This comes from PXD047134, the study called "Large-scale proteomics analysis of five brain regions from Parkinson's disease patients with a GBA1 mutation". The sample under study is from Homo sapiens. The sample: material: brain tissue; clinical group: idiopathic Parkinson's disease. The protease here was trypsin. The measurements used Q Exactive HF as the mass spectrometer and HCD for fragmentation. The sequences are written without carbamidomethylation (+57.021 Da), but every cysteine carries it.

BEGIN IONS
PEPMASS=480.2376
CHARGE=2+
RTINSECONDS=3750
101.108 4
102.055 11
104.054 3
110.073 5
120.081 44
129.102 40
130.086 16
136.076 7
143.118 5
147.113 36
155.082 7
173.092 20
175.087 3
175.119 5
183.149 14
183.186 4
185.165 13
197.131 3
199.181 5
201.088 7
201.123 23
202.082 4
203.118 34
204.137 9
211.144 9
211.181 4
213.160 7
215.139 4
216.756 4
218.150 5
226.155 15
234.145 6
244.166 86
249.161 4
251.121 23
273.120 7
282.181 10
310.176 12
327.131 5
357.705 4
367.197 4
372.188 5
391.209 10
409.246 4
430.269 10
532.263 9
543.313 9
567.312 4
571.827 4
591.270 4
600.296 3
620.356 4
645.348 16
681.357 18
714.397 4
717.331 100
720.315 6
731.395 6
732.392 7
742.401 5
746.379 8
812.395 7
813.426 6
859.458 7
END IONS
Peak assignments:
mz,ion
147.113,y1 +K
310.176,y2 +Y
409.246,y3 +V
567.312,y5 +SA
681.357,y6 +N
812.395,y7 +M
129.102,y1-H2O
130.086,y1-NH3
251.121,a2
273.120,internal-NSA
372.188,internal-NSAV
101.108,imm. K
104.054,imm. M
120.081,imm. F
136.076,imm. Y
Hits:
  FMNSAVYK, probability 99%
Elemental formula: C44H66N10O12S; Calculated monoisotopic mass: 958.4582 Da; Cleavages seen: 6 of 7; Organism: Homo sapiens; Order not fixed by the main ion series: S4-A5